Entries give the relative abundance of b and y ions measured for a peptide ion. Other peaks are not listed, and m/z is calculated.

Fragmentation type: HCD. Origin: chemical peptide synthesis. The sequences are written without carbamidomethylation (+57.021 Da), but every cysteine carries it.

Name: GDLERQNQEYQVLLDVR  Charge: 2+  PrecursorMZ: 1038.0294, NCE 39
173.0557 : 1 "b2",
175.1190 : 27 "y1",
274.1874 : 100 "y2",
286.1397 : 4 "b3",
389.2143 : 4 "y3",
415.1823 : 2 "b4",
471.2254 : 1 "b8++",
502.2984 : 2 "y4",
535.7467 : 2 "b9++",
571.2834 : 5 "b5",
615.3824 : 3 "y5",
617.2784 : 1 "b10++",
681.3077 : 1 "b11++",
699.3420 : 2 "b6",
714.4509 : 2 "y6",
730.8419 : 1 "b12++",
813.3849 : 2 "b7",
830.9419 : 1 "y13++",
842.5094 : 2 "y7",
895.4632 : 1 "y14++",
941.4435 : 2 "b8",
952.0052 : 7 "y15++",
1005.5728 : 4 "y8",
1070.4861 : 6 "b9",
1134.6154 : 2 "y9",
1233.5494 : 3 "b10",
1262.6740 : 2 "y10",
1361.6080 : 3 "b11",
1376.7168 : 2 "y11",
1460.6764 : 1 "b12",
1504.7754 : 2 "y12",
1573.7605 : 1 "b13",
1686.8446 : 1 "b14",
1801.8715 : 6 "b15"

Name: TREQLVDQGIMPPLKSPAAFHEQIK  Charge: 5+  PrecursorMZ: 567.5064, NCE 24
147.1128 : 3 "y1",
258.1323 : 4 "b4++",
258.1561 : 1 "b2",
314.6743 : 19 "b5++",
315.1714 : 5 "y8+++",
327.6821 : 2 "y5++",
364.2085 : 12 "b6++",
387.1987 : 3 "b3",
388.2554 : 1 "y3",
401.2163 : 3 "y6++",
421.7220 : 7 "b7++",
436.7349 : 1 "y7++",
485.7513 : 3 "b8++",
489.2769 : 3 "y13+++",
514.2620 : 5 "b9++",
515.2573 : 37 "b4",
517.2980 : 2 "y4",
520.7798 : 3 "y9++",
521.6278 : 41 "y14+++",
564.2958 : 5 "y10++",
565.3080 : 32 "y15+++",
603.0027 : 7 "y16+++",
622.0098 : 77 "y17+++",
628.3413 : 100 "b5",
628.3433 : 100 "y11++",
654.3569 : 5 "y5",
664.6960 : 16 "y18+++",
684.8853 : 1 "y12++",
703.0383 : 51 "y19+++",
727.4097 : 35 "b6",
733.4117 : 14 "y13++",
736.0612 : 5 "y20+++",
781.9381 : 73 "y14++",
801.4254 : 3 "y6",
842.4366 : 13 "b7",
847.4584 : 35 "y15++",
859.4562 : 2 "y23+++",
872.4625 : 2 "y7",
904.0004 : 4 "y16++",
932.5111 : 23 "y17++",
943.4996 : 2 "y8",
1027.5167 : 3 "b9",
1040.5524 : 4 "y9",
1127.5844 : 2 "y10"

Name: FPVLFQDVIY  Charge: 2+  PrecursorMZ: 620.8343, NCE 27
182.0812 : 100 "y1",
245.1284 : 8 "b2",
295.1652 : 35 "y2",
344.1969 : 4 "b3",
457.2809 : 12 "b4",
604.3494 : 9 "b5",
732.4079 : 10 "b6",
847.4349 : 69 "b7",
946.5033 : 83 "b8",
1059.5874 : 19 "b9"

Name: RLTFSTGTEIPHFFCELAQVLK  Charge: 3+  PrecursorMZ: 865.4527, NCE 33
147.1128 : 29 "y1",
260.1969 : 29 "y2",
359.2653 : 11 "y3",
487.3239 : 8 "y4",
558.3610 : 9 "y5",
670.8515 : 24 "b12++",
696.3607 : 13 "y11++",
744.3857 : 18 "b13++",
744.8870 : 61 "y12++",
817.9199 : 13 "b14++",
864.4574 : 7 "b8",
865.9504 : 30 "y14++",
897.9352 : 12 "b15++",
960.5182 : 11 "y8",
962.4565 : 46 "b16++",
993.5000 : 100 "b9",
995.5088 : 8 "y17++",
1018.9986 : 25 "b17++",
1054.5171 : 37 "b18++",
1106.5841 : 87 "b10",
1107.5867 : 79 "y9",
1118.5464 : 35 "b19++",
1168.0806 : 11 "b20++",
1254.6552 : 32 "y10",
1340.6957 : 8 "b12",
1488.7667 : 16 "y12"

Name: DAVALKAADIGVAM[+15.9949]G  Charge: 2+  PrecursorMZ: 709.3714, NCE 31
187.0713 : 17 "b2",
223.0747 : 100 "y2",
286.1397 : 30 "b3",
294.1118 : 90 "y3",
357.1768 : 39 "b4",
393.1802 : 5 "y4",
450.2017 : 12 "y5",
470.2609 : 21 "b5",
484.7742 : 3 "b10++",
513.2849 : 21 "b11++",
562.8192 : 13 "b12++",
563.2858 : 7 "y6",
598.3377 : 9 "b13++",
669.3930 : 20 "b7",
678.3127 : 2 "y7",
740.4301 : 22 "b8",
820.3869 : 2 "y9",
855.4570 : 21 "b9",
948.4819 : 7 "y10",
968.5411 : 12 "b10",
1025.5626 : 53 "b11",
1061.5659 : 4 "y11",
1124.6310 : 18 "b12",
1132.6030 : 4 "y12",
1195.6681 : 12 "b13"

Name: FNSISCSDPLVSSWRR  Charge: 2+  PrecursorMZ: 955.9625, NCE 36
175.1190 : 19 "y1",
262.1186 : 27 "b2",
349.1506 : 19 "b3",
462.2347 : 2 "b4",
500.7880 : 100 "y8++",
681.8328 : 2 "y11++",
691.3634 : 3 "y5",
911.3564 : 3 "b8",
1000.5687 : 39 "y8",
1121.4932 : 2 "b10"

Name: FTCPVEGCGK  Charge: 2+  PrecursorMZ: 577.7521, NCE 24
147.1128 : 3 "y1",
204.1343 : 1 "y2",
249.1234 : 21 "b2",
373.6787 : 6 "y7++",
409.1540 : 13 "b3",
421.1864 : 8 "y4",
453.6940 : 96 "y8++",
504.2179 : 8 "y9++",
550.2290 : 7 "y5",
605.2752 : 2 "b5",
649.2974 : 5 "y6",
746.3502 : 100 "y7",
906.3808 : 40 "y8",
1007.4285 : 5 "y9"

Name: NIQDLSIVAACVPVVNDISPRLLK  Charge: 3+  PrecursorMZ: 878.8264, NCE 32
147.1128 : 3 "y1",
228.1343 : 27 "b2",
356.1928 : 11 "b3",
471.2198 : 22 "b4",
528.3140 : 4 "y9++",
577.8482 : 2 "y10++",
584.3038 : 9 "b5",
626.4348 : 12 "y5",
671.3359 : 5 "b6",
675.9088 : 40 "y12++",
713.4669 : 13 "y6",
725.4431 : 5 "y13++",
784.4199 : 2 "b7",
805.4584 : 6 "y14++",
826.5509 : 15 "y7",
840.9769 : 8 "y15++",
876.4955 : 15 "y16++",
883.4883 : 2 "b8",
926.0297 : 16 "y17++",
941.5778 : 5 "y8",
982.5717 : 8 "y18++",
1026.0878 : 11 "y19++",
1055.6207 : 16 "y9",
1082.6298 : 2 "y20++",
1140.1432 : 3 "y21++",
1154.6892 : 15 "y10",
1204.1725 : 4 "y22++",
1253.7576 : 4 "y11",
1350.8103 : 100 "y12",
1449.8788 : 10 "y13",
1609.9094 : 9 "y14",
1680.9465 : 7 "y15",
1751.9836 : 8 "y16",
1851.0521 : 3 "y17"

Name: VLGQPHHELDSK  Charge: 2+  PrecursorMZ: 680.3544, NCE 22
147.1128 : 8 "y1",
213.1598 : 24 "b2",
234.1448 : 86 "y2",
349.1718 : 7 "y3",
398.2398 : 44 "b4",
462.2558 : 10 "y4",
481.7382 : 11 "y8++",
563.7856 : 7 "b10++",
574.2782 : 56 "y10++",
630.8202 : 20 "y11++",
632.3515 : 8 "b6",
728.3574 : 11 "y6",
769.4104 : 8 "b7",
898.4530 : 11 "b8",
962.4690 : 100 "y8",
1011.5370 : 6 "b9",
1126.5640 : 80 "b10",
1147.5491 : 14 "y10"

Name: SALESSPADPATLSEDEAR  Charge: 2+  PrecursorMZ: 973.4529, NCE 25
159.0764 : 2 "b2",
175.1190 : 2 "y1",
246.1561 : 1 "y2",
272.1605 : 10 "b3",
375.1987 : 2 "y3",
401.2031 : 13 "b4",
488.2351 : 6 "b5",
490.2256 : 3 "y4",
575.2672 : 17 "b6",
619.2682 : 3 "y5",
686.3230 : 20 "y13++",
706.3002 : 14 "y6",
729.8390 : 11 "y14++",
743.3570 : 2 "b8",
773.3550 : 5 "y15++",
819.3843 : 9 "y7",
837.8763 : 6 "y16++",
858.3840 : 13 "b9",
894.4183 : 8 "y17++",
920.4319 : 8 "y8",
955.4367 : 9 "b10",
1026.4739 : 2 "b11",
1088.5219 : 62 "y10",
1127.5215 : 2 "b12",
1203.5488 : 14 "y11",
1240.6056 : 3 "b13",
1274.5859 : 5 "y12",
1371.6387 : 100 "y13",
1458.6707 : 20 "y14",
1545.7028 : 18 "y15",
1674.7454 : 3 "y16"

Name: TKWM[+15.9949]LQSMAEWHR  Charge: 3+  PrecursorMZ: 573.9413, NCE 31
175.1190 : 41 "y1",
230.1499 : 35 "b2",
249.6322 : 8 "y3++",
282.1360 : 3 "b4++",
312.1779 : 24 "y2",
338.6780 : 4 "b5++",
349.6721 : 18 "y5++",
402.7073 : 7 "b6++",
415.1923 : 10 "y6++",
416.2292 : 5 "b3",
446.2233 : 13 "b7++",
458.7083 : 13 "y7++",
498.2572 : 54 "y3",
522.7376 : 4 "y8++",
563.2646 : 16 "b4",
579.2797 : 12 "y9++",
627.2997 : 58 "y4",
652.7974 : 9 "y10++",
676.3487 : 9 "b5",
698.3369 : 100 "y5",
745.8370 : 36 "y11++",
773.3525 : 7 "b12++",
804.4073 : 8 "b6",
829.3774 : 30 "y6",
891.4393 : 20 "b7",
916.4094 : 65 "y7",
1022.4798 : 5 "b8",
1044.4680 : 11 "y8",
1157.5520 : 16 "y9"

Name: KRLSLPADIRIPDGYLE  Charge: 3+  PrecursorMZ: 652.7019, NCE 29
148.0604 : 33 "y1",
261.1445 : 27 "y2",
383.7503 : 1 "b7++",
441.2638 : 2 "b8++",
575.8564 : 6 "b10++",
598.4035 : 2 "b5",
632.3984 : 5 "b11++",
680.9248 : 1 "b12++",
693.3090 : 1 "y6",
738.4383 : 11 "b13++",
766.9490 : 33 "b14++",
848.4807 : 100 "b15++",
881.5203 : 11 "b8",
905.0227 : 30 "b16++",
914.5018 : 3 "y16++",
962.4942 : 2 "y8",
1190.6052 : 1 "y10"

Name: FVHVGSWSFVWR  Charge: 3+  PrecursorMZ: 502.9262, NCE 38
175.1190 : 53 "y1",
230.6370 : 4 "y3++",
247.1441 : 5 "b2",
304.1712 : 2 "y4++",
361.1983 : 79 "y2",
384.2030 : 87 "b3",
407.2057 : 2 "b7++",
460.2667 : 100 "y3",
483.2714 : 19 "b4",
540.2929 : 12 "b5",
607.3351 : 67 "y4",
627.3250 : 13 "b6",
694.3671 : 54 "y5",
813.4042 : 2 "b7",
880.4464 : 1 "y6",
900.4363 : 4 "b8",
1024.4999 : 2 "y8"